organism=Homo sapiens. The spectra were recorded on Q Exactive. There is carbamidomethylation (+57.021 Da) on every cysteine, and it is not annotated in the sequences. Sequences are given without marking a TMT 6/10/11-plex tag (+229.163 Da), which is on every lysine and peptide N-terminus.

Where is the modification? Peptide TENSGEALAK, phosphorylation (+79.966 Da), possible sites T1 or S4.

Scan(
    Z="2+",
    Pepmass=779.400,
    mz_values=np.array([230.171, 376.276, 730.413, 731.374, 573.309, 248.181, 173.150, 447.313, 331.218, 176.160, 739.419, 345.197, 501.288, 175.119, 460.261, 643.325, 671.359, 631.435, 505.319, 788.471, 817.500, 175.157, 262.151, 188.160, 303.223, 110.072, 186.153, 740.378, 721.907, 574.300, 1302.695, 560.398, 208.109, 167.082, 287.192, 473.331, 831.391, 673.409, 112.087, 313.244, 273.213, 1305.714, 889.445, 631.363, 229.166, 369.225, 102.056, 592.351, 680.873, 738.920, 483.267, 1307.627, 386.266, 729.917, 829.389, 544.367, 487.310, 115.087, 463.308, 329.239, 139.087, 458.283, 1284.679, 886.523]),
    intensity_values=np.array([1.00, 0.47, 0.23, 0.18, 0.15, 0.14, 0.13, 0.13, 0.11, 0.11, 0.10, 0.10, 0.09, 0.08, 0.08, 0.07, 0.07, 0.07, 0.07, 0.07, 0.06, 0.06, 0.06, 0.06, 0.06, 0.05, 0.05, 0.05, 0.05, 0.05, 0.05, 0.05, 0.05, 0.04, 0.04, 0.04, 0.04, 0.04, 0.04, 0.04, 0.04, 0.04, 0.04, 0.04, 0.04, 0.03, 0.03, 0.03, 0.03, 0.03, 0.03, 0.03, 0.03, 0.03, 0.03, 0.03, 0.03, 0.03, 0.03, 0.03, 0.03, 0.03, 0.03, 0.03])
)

Site assignment: S4 (TENS[+79.9663]GEALAK). The fragment evidence, b1 at 331.218 and b2 at 460.261, agrees with S4 but not with T1.

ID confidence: 0.99
Assigned peaks: E immonium (102.056), whole tag (230.171), a1 (303.223), b1 (331.218), y1 (376.276), y2 (447.313), b2 (460.261), y3 (560.398), b3 (574.300), y4 (631.435), b4-H3PO4 (643.325), prec-H3PO4(2+) (730.413), y6 (817.500), b6-H3PO4 (829.389), y7-H3PO4 (886.523)